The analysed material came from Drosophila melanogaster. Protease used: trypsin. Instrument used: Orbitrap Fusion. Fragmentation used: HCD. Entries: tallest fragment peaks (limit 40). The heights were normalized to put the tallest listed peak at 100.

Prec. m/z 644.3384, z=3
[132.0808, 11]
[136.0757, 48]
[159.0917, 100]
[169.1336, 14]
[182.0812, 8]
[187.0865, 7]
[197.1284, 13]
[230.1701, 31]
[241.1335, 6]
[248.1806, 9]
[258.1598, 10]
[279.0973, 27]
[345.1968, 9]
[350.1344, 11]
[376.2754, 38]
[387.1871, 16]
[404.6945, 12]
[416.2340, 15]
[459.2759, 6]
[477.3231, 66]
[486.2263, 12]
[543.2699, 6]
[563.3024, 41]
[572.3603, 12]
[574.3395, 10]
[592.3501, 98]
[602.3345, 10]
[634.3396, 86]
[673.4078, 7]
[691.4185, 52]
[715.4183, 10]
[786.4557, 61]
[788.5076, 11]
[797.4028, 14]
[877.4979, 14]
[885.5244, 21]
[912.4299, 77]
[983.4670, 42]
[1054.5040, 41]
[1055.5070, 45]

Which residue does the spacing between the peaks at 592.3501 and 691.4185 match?
The gap amounts to 99.0684; the matching residue is valine (V) at residue mass 99.0684.

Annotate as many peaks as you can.
y1	376.2754
y2	477.3231
y3	592.3501
y4	691.4185
y5	877.4979
b1	345.1968
b2	416.2340
b3	563.3024
b4	634.3396
b5	797.4028
b6	912.4299
b7	983.4670
b8	1054.5040
y3-18	574.3395
y4-18	673.4078
YD internal	279.0973
AYD internal	350.1344
immonium Y	136.0757
immonium W	159.0917
whole tag	230.1701
b8 13C	1055.5070

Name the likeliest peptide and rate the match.
(tmt)-DAFAYDAAWVDTK(tmt)
Assignment confidence: 99%